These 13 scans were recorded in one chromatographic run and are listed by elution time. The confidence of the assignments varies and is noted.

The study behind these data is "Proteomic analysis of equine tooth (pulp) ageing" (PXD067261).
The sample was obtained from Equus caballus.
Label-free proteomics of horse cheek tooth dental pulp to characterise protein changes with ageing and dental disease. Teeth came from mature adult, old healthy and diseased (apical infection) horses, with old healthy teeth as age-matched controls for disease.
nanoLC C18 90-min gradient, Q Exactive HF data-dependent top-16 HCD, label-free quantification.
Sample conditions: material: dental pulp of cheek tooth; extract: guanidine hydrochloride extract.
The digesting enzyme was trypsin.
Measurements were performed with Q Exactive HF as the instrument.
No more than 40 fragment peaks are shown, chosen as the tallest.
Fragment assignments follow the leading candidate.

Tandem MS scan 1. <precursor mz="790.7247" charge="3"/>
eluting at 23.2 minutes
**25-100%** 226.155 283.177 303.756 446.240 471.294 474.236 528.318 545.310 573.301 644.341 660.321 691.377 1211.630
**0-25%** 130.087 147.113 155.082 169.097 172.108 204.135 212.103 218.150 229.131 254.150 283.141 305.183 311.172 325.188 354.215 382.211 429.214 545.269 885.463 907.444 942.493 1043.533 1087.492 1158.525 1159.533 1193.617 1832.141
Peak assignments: 147.113 = y1, 204.135 = y2, 305.183 = y3, 660.321 = y6, 885.463 = y8, 942.493 = y9, 1043.533 = y10, 1211.630 = y12, 1087.492 = b11, 1158.525 = b12, 130.087 = y1-17, 1193.617 = y12-18, 283.177 = int GPK, 311.172 = int AAPA, 1159.533 = b12 isotope
Possible peptides:
1. KEGEGPSTTEAAPATGPKPEETGK isolated at M+1 | 90%
Elemental formula: C99H161N27O40
Monoisotopic mass: 2368.1394 Da
Observed mass: 2369.152 Da (M+1 peak)

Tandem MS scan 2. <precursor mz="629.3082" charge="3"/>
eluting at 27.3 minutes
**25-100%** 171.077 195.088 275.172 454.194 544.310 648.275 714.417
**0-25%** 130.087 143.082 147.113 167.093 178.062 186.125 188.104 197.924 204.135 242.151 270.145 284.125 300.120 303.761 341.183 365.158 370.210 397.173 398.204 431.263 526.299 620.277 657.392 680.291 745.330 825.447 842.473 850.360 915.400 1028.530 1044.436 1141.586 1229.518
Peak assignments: 147.113 = y1, 204.135 = y2, 275.172 = y3, 431.263 = y5, 544.310 = y6, 657.392 = y7, 714.417 = y8, 842.473 = y9, 1028.530 = y11, 1141.586 = y12, 195.088 = b2, 365.158 = b4, 648.275 = b7, 745.330 = b8, 915.400 = b10, 1044.436 = b11, 1229.518 = b13, 130.087 = y1-17, 186.125 = y2-18, 825.447 = y9-17, 167.093 = a2, 620.277 = a7, 143.082 = int P(ox)G-28, 171.077 = int P(ox)G, 270.145 = int P(ox)GV, 284.125 = int P(ox)GP(ox), 300.120 = int P(ox)GE, 341.183 = int GLP(ox)G, 397.173 = int P(ox)GP(ox)P(ox), 398.204 = int P(ox)GVAG, 454.194 = int P(ox)GP(ox)P(ox)G
Possible peptides:
1. GHP(ox)GP(ox)P(ox)GPP(ox)GEQGLP(ox)GVAGK | 70%
Observed mass: 1884.903 Da

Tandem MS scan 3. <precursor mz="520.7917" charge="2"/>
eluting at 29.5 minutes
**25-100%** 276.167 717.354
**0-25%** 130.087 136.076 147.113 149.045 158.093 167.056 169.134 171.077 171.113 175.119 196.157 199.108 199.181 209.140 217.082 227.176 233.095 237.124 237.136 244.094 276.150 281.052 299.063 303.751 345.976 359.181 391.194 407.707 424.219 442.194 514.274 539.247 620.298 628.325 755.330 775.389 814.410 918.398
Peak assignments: 175.119 = y1, 276.167 = y2, 391.194 = y3, 620.298 = y5, 717.354 = y6, 359.181 = y6^2, 814.410 = y7, 407.707 = y7^2, 227.176 = b2, 158.093 = y1-17, 199.181 = a2, 171.113 = int PT-28, 199.108 = int PT, 217.082 = int N(deam)T, 244.094 = int QN(deam), 424.219 = int PPTQ, 442.194 = int PTQN(deam), 539.247 = int PPTQN(deam)
Possible peptides:
1. LLPPTQN(deam)TR | 99%
Elemental formula: C45H77N13O15
Monoisotopic mass: 1039.5662 Da
Observed mass: 1039.569 Da

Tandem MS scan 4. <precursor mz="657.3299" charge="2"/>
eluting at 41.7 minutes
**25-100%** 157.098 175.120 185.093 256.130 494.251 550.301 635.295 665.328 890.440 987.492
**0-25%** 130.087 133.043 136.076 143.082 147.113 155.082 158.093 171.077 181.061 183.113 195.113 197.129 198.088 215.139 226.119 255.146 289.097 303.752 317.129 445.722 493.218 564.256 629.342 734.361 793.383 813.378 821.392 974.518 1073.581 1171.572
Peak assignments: 175.120 = y1, 550.301 = y4, 665.328 = y5, 793.383 = y6, 890.440 = y7, 445.722 = y7^2, 987.492 = y8, 494.251 = y8^2, 1171.572 = y10, 143.082 = b2, 256.130 = b3, 158.093 = y1-17, 157.098 = int AP(ox)-28, 185.093 = int AP(ox), 195.113 = int PP, 226.119 = int PQ
Possible peptides:
1. AAP(ox)APPQDFLDR | 90%
Elemental formula: C58H88N16O19
Monoisotopic mass: 1312.6412 Da
Observed mass: 1312.645 Da

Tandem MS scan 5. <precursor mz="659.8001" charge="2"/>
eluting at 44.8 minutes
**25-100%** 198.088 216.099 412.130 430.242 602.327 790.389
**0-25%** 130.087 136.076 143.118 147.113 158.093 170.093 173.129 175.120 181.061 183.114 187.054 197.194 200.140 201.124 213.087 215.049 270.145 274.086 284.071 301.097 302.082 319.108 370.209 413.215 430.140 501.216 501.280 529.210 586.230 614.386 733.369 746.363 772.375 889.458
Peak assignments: 175.120 = y1, 430.242 = y4, 501.280 = y5, 602.327 = y6, 733.369 = y7, 790.389 = y8, 889.458 = y9, 319.108 = b3, 430.140 = b4, 529.210 = b5, 586.230 = b6, 158.093 = y1-17, 413.215 = y4-17, 772.375 = y8-18, 301.097 = b3-18, 412.130 = b4-18, 501.216 = a5, 270.145 = int TAP
Possible peptides:
1. C(cam)ASQ(-nh3)VGMTAPGTR | 70%
Observed mass: 1317.586 Da

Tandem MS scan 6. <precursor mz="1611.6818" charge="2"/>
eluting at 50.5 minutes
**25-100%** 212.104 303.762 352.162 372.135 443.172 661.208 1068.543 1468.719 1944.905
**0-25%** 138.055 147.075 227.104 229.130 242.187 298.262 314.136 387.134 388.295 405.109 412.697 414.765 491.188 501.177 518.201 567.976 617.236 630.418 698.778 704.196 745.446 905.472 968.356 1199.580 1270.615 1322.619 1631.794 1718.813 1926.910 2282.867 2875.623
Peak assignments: 388.295 = y3, 630.418 = y5, 745.446 = y6, 905.472 = y7, 1068.543 = y8, 1199.580 = y9, 1270.615 = y10, 1468.719 = y12, 1631.794 = y13, 1718.813 = y14, 1944.905 = y16, 617.236 = b6, 242.187 = y2-18, 1926.910 = y16-18, 147.075 = a2, 314.136 = int PES, 372.135 = int PNC(cam), 387.134 = int PEC(cam), 405.109 = int C(cam)DE, 443.172 = int PNC(cam)A, 501.177 = int PEC(cam)N, 661.208 = int PEC(cam)NC(cam)
Possible peptides:
1. SSPNC(cam)APEC(cam)NC(cam)PESYPTAMYC(cam)DELKLK isolated at M+1 | 90%
Elemental formula: C133H205N35O48S5
Monoisotopic mass: 3220.3280 Da
Observed mass: 3221.349 Da (M+1 peak)

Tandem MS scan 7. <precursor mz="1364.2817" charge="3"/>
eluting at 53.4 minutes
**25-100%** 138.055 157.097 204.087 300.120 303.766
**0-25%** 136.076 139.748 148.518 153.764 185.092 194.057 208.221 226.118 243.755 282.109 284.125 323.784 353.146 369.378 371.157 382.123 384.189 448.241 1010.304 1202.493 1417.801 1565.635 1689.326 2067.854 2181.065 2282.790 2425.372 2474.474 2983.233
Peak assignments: 448.241 = y4, 1202.493 = y10, 1565.635 = y13, 185.092 = b2, 300.120 = b3, 371.157 = b4, 2067.854 = y18-18, 282.109 = b3-18, 353.146 = b4-18, 157.097 = a2, 226.118 = int PQ, 284.125 = int PDA, 384.189 = int GTPQ, 136.076 = imm. Y
Possible peptides:
1. SPDAPTYGYETAERIPGTPQASAYAYETSDQC(cam)YTAEK isolated at M+2 | 60%
Observed mass: 4089.823 Da (M+2 peak)

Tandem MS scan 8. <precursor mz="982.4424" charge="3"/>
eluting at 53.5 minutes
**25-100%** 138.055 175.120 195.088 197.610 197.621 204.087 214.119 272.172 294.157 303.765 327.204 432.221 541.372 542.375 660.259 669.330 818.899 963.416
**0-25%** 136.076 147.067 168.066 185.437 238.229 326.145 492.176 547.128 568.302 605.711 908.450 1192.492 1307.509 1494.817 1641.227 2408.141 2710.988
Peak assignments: 175.120 = y1, 432.221 = y4, 908.450 = y8, 568.302 = y10^2, 669.330 = y12^2, 818.899 = y15^2, 660.259 = b6, 963.416 = b9, 1192.492 = b11, 1307.509 = b12, 136.076 = imm. Y
Possible peptides:
1. GDRSEDFGVNDDLADSDARALYEAGER isolated at M+2 | 90%
Elemental formula: C120H183N37O50
Monoisotopic mass: 2942.2915 Da
Observed mass: 2944.305 Da (M+2 peak)

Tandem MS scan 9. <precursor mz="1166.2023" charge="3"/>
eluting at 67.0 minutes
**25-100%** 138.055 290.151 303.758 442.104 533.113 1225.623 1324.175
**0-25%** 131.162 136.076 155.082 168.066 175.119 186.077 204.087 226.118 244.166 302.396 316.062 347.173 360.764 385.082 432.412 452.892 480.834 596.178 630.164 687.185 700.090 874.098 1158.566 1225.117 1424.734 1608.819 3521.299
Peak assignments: 175.119 = y1, 1225.117 = y20^2, 1324.175 = y22^2, 316.062 = b3, 533.113 = b5, 630.164 = b6, 687.185 = b7, 136.076 = imm. Y, 1225.623 = y20^2 isotope
Possible peptides:
1. C(pyrocam)GDC(cam)GPGYPTPQEAMKGPREEIVYLPC(cam)IYR | 40%
Observed mass: 3495.585 Da

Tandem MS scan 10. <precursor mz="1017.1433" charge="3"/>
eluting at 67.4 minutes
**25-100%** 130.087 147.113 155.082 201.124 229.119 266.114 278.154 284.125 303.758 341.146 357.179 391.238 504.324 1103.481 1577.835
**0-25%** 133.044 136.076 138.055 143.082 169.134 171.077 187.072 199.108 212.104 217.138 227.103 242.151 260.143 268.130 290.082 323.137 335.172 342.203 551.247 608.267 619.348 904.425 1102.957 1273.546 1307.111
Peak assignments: 147.113 = y1, 278.154 = y2, 391.238 = y3, 504.324 = y4, 619.348 = y5, 155.082 = b2, 284.125 = b3, 341.146 = b4, 551.247 = b6, 608.267 = b7, 1102.957 = b21^2, 1273.546 = b24^2, 130.087 = y1-17, 260.143 = y2-18, 266.114 = b3-18, 323.137 = b4-18, 143.082 = int P(ox)G-28, 171.077 = int P(ox)G, 187.072 = int EG, 199.108 = int PE-28, 201.124 = int LD-28, 227.103 = int PE, 229.119 = int LD, 268.130 = int GPP(ox), 290.082 = int EC(cam), 342.203 = int ILD, 133.044 = imm. C(cam)
Possible peptides:
1. GPEGPP(ox)GP(ox)P(ox)GP(ox)PGRPEMDEC(cam)EILDIIMK | 15%
2. GPEGPP(ox)GP(ox)PGP(ox)P(ox)GRPEMDEC(cam)EILDIIMK | 15%
Observed mass: 3048.408 Da

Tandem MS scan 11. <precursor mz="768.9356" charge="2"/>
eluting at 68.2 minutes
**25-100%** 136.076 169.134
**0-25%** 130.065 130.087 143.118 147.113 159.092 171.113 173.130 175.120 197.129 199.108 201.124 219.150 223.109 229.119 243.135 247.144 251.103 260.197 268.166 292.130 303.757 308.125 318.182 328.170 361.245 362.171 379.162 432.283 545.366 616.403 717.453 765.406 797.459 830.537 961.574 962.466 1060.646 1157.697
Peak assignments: 147.113 = y1, 260.197 = y2, 361.245 = y3, 432.283 = y4, 545.366 = y5, 616.403 = y6, 717.453 = y7, 830.537 = y8, 961.574 = y9, 1060.646 = y10, 1157.697 = y11, 292.130 = b3, 379.162 = b4, 130.087 = y1-17, 169.134 = int PV-28, 197.129 = int PV, 223.109 = int YS-28, 251.103 = int YS, 308.125 = int GYS, 328.170 = int PVM, 136.076 = imm. Y
Possible peptides:
1. AGYSPVMLTALATLK isolated at M+1 | 99%
Elemental formula: C70H118N16O20S
Monoisotopic mass: 1534.8429 Da
Observed mass: 1535.857 Da (M+1 peak)

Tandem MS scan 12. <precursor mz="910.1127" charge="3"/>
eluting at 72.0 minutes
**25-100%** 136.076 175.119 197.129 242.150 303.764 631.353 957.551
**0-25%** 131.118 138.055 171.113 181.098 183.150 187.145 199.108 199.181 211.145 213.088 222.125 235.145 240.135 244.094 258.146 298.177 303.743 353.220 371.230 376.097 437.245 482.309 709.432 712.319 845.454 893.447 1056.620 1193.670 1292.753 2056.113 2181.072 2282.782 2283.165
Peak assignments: 175.119 = y1, 482.309 = y4, 709.432 = y7, 957.551 = y9, 1056.620 = y10, 1193.670 = y11, 1292.753 = y12, 136.076 = imm. Y
Possible peptides:
1. C(cam)SYQPTMEGIHMVHVTFAGVPIPR isolated at M+1 | 80%
2. C(cam)SYQ(deam)PTMEGIHMVHVTFAGVPIPR | 10%
Observed mass: 2727.316 Da (M+1 peak)

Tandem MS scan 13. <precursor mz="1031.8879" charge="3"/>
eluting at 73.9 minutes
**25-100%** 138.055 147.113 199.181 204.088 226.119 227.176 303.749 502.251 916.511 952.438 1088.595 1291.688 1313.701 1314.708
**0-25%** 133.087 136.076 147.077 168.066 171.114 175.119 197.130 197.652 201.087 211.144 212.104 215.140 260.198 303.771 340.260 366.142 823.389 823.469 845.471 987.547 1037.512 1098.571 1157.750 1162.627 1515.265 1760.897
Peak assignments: 147.113 = y1, 260.198 = y2, 845.471 = y8, 916.511 = y9, 987.547 = y10, 1088.595 = y11, 1313.701 = y13, 227.176 = b2, 340.260 = b3, 823.469 = b7, 1291.688 = b11, 1760.897 = b16-18, 199.181 = a2, 201.087 = int AE, 211.144 = int IP, 226.119 = int PQ, 1314.708 = y13 isotope
Possible peptides:
1. LLIPDRDPLEEIAESSPQTAANSAAELLK isolated at M+2 | 90%
Elemental formula: C134H223N35O48
Monoisotopic mass: 3090.6085 Da
Observed mass: 3092.642 Da (M+2 peak)